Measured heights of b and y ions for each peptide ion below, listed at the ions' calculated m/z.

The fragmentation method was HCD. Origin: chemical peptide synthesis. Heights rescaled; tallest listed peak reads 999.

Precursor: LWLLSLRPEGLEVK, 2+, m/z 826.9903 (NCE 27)
147.113 (464)(y1+) 246.181 (821)(y2+) 300.171 (951)(b2+) 375.224 (115)(y3+) 413.255 (454)(b3+)
526.339 (89)(b4+) 545.329 (202)(y5+) 613.371 (90)(b5+) 620.867 (128)(y11++) 677.409 (391)(y12++)
704.403 (258)(b12++) 726.455 (81)(b6+) 770.448 (262)(y13++) 771.425 (264)(y7+) 882.556 (310)(b7+)
927.526 (183)(y8+) 1040.610 (137)(y9+) 1108.651 (253)(b9+) 1127.642 (481)(y10+) 1240.726 (434)(y11+)
1278.757 (133)(b11+) 1353.810 (452)(y12+) 1407.799 (999)(b12+) 1506.868 (415)(b13+)

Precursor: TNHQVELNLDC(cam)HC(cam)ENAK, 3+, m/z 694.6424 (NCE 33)
147.113 (591)(y1+) 216.098 (148)(b2+) 218.150 (353)(y2+) 332.193 (364)(y3+) 353.157 (979)(b3+)
355.167 (106)(b6++) 379.666 (335)(y6++) 411.709 (33)(b7++) 459.681 (946)(y7++) 461.235 (259)(y4+)
468.730 (38)(b8++) 481.215 (688)(b4+) 517.195 (331)(y8++) 525.272 (33)(b9++) 573.737 (267)(y9++)
580.284 (572)(b5+) 621.266 (999)(y5+) 630.758 (293)(y10++) 687.300 (296)(y11++) 709.326 (676)(b6+)
751.822 (299)(y12++) 758.325 (773)(y6+) 801.356 (547)(y13++) 822.410 (333)(b7+) 865.385 (263)(y14++)
875.867 (80)(b14++) 918.356 (714)(y7+) 932.889 (120)(b15++) 933.915 (264)(y15++) 936.453 (357)(b8+)
968.407 (33)(b16++) 1033.383 (867)(y8+) 1049.537 (38)(b9+) 1146.467 (268)(y9+) 1164.564 (119)(b10+)
1260.510 (264)(y10+) 1324.595 (33)(b11+) 1373.594 (124)(y11+) 1502.636 (90)(y12+)

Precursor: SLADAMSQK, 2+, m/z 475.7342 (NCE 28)
147.113 (59)(y1+) 201.123 (408)(b2+) 272.160 (35)(b3+) 275.171 (46)(y2+) 362.203 (105)(y3+)
375.676 (8)(y7++) 387.187 (7)(b4+) 432.218 (18)(y8++) 493.244 (72)(y4+) 564.281 (176)(y5+)
750.345 (999)(y7+) 863.429 (14)(y8+)

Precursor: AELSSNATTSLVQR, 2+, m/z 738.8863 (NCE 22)
175.119 (174)(y1+) 201.087 (506)(b2+) 303.178 (429)(y2+) 314.171 (411)(b3+) 401.203 (285)(b4+)
402.246 (369)(y3+) 488.235 (75)(b5+) 515.330 (190)(y4+) 538.788 (32)(y10++) 582.304 (146)(y11++)
602.278 (76)(b6+) 602.362 (390)(y5+) 638.846 (999)(y12++) 673.315 (288)(b7+) 703.410 (579)(y6+)
774.363 (97)(b8+) 804.457 (999)(y7+) 875.495 (502)(y8+) 962.443 (36)(b10+) 989.537 (466)(y9+)
1075.527 (62)(b11+) 1076.569 (561)(y10+) 1163.601 (681)(y11+) 1174.595 (108)(b12+) 1276.686 (131)(y12+)
1302.654 (54)(b13+)

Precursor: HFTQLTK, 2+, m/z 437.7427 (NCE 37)
147.113 (544)(y1+) 248.160 (423)(y2+) 285.135 (999)(b2+) 361.245 (150)(y3+) 364.690 (23)(b6++)
386.182 (138)(b3+) 489.303 (22)(y4+) 514.241 (449)(b4+) 590.351 (118)(y5+) 627.325 (180)(b5+)
737.419 (130)(y6+)

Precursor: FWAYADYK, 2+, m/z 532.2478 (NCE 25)
147.113 (16)(y1+) 310.176 (179)(y2+) 334.155 (373)(b2+) 365.674 (1)(y6++) 405.192 (69)(b3+)
425.203 (29)(y3+) 458.714 (42)(y7++) 496.240 (59)(y4+) 568.255 (7)(b4+) 639.293 (3)(b5+)
659.304 (183)(y5+) 730.341 (999)(y6+) 754.320 (15)(b6+) 916.420 (132)(y7+)